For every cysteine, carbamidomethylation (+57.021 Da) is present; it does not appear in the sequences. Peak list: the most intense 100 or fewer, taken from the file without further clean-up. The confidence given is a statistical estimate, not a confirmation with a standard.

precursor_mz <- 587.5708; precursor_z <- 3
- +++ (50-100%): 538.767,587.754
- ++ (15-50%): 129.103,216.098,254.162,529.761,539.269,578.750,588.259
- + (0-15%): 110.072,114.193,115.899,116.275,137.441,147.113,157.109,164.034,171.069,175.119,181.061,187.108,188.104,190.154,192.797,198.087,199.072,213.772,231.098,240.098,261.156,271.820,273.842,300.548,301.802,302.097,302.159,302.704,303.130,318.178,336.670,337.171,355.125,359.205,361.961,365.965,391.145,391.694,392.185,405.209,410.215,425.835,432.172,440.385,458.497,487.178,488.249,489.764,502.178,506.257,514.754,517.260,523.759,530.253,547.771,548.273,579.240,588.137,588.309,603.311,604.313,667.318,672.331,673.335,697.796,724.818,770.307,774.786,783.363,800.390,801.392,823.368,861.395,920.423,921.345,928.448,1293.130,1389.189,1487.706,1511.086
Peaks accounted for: 129.103 (y1-18), 147.113 (y1), 187.108 (y2-17), 188.104 (a2), 198.087 (b2-18), 199.072 (b2-17), 216.098 (b2), 261.156 (y3), 302.159 (y7^2), 303.130 (b3), 318.178 (y4), 336.670 (y8-98^2), 337.171 (y8-98^2 13C), 391.145 (internal SSDT), 405.209 (y5), 487.178 (b5-18), 488.249 (y6-18), 506.257 (y6), 603.311 (y7), 604.313 (y7 13C), 672.331 (y8-98), 673.335 (y8-98 13C), 770.307 (y8), 800.390 (y9-98), 928.448 (y10-98)
Ranked matches:
1) SQSSDTEQQS[Phospho]PTSGGGK (almost certain, 99%)
Mods: phosphorylation on S10
Error: +0.4 ppm
Matched intensity: 24%
Backbone bonds with an ion: 9 of 16
Protein match: Eukaryotic translation initiation factor 4B (EIF4B, P23588)
Precursor neutral mass: 1759.691 Da
Residues the ladder does not order: S1-Q2, S4-Q9

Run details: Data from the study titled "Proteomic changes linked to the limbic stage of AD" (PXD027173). Origin (species): Homo sapiens. The sample: material: brain tissue, hippocampal formation; clinical group: Alzheimer's disease (Braak stage III-IV); extract: Fe(III)-IMAC phosphopeptide enrichment. Digest: trypsin. Acquisition: HCD on Q Exactive HF.